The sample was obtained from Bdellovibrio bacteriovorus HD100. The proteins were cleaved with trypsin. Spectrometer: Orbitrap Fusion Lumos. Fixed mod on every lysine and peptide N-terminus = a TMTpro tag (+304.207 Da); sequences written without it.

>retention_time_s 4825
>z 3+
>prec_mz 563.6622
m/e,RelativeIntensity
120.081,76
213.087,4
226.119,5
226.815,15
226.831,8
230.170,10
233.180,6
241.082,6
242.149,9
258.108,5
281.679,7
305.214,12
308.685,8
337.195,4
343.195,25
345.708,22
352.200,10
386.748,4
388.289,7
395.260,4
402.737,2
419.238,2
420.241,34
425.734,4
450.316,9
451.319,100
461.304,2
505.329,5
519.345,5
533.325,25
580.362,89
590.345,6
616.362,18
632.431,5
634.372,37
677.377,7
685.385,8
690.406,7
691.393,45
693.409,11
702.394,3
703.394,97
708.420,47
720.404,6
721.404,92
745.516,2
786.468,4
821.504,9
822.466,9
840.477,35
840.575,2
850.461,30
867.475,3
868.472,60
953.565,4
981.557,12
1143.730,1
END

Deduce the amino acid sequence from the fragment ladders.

The precursor ion at m/z 563.6622 carries charge 3+, so its neutral mass is 1687.965 Da.

y ions in order from the C-terminus, measured from water plus a proton (19.018):
y1 451.319: +432.301 = K(+304.21)
y2 580.362: +129.043 = E
y3 708.420: +128.058 = Q
y4 821.504: +113.084 = L/I
Intact peptide (MH+) less the final y ion: 867.47 = a gap, not read here

b series, N-terminal end first, starting from the mass of a proton (1.007):
b1 420.241: +419.234 = D with the terminal +304.21
b2 533.325: +113.084 = L/I
b3 634.372: +101.047 = T
b4 721.404: +87.032 = S
b5 868.472: +147.068 = F
b6 981.557: +113.085 = L/I
Mass difference, last b ion to MH+ minus H2O: 689.40 = a gap, not read here

Match: DLTSFLQEK, calculated mass 1687.964 Da. The steps do not tell L from I, so the letters chosen there are not shown by the ladders.

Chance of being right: 0.99
Fragment matches: 120.081 is Imm-F; 242.149 is int. LQ; 258.108 is int. QE; 281.679 is y2-H2O++; 305.214 is intact tag; 345.708 is y3-H2O++; 420.241 is b1; 451.319 is y1; 505.329 is a2; 533.325 is b2; 580.362 is y2; 616.362 is b3-H2O; 634.372 is b3; 690.406 is y3-H2O; 691.393 is y3-NH3; 693.409 is a4; 703.394 is b4-H2O; 708.420 is y3; 721.404 is b4; 821.504 is y4; 840.477 is a5; 850.461 is b5-H2O; 868.472 is b5; 953.565 is a6; 981.557 is b6